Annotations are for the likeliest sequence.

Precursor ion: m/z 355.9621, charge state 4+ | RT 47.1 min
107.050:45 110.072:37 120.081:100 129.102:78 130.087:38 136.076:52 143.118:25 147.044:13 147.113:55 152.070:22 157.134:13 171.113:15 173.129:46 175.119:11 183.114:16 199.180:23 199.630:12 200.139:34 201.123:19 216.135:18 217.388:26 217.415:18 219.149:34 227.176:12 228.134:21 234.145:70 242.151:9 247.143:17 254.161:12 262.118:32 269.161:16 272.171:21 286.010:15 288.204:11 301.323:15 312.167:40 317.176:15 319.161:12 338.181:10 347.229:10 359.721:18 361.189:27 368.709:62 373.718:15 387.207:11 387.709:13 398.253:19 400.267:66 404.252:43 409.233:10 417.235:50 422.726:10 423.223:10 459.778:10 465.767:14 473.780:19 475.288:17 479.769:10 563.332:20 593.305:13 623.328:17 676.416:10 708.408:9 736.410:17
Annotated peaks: {"y1-H2O": 129.102, "y2": 234.145, "b6 2+": 368.709, "y1": 147.113, "b7 2+": 417.235, "a2": 173.129, "y4": 404.252, "b5 2+": 312.167, "y1-NH3": 130.087, "imm(H)": 110.072, "b8 2+": 473.780, "b2": 201.123, "y2-H2O": 216.135, "y5": 475.288, "b6": 736.410, "b5": 623.328, "b2-H2O": 183.114, "b3": 338.181, "y3": 347.229, "internal LAG": 242.151}
Interpretation: TVHERIPLAGLSK
Conf.: almost certain
Chemical formula: C63H109N19O18 | Monoisotopic mass: 1419.8198 Da | Error: -0.4 ppm | Share of listed intensity explained: 42% | Cleavages seen: 10 of 12 | Protein match: Rap1 GTPase-activating protein 2 (Rap1gap2, Q5SVL6) | Position in protein: 185-197 | Protein's organism: Mus musculus | Neutral mass: 1419.819 Da

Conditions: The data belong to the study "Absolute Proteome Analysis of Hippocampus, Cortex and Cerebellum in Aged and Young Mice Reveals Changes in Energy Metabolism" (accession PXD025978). The sample comes from Mus musculus. Experimental condition: strain: C57BL/10J; extract: SDS lysate, MED FASP LysC and trypsin digest. The proteins were cleaved with trypsin. Instrument: Q Exactive HF; fragmentation: HCD.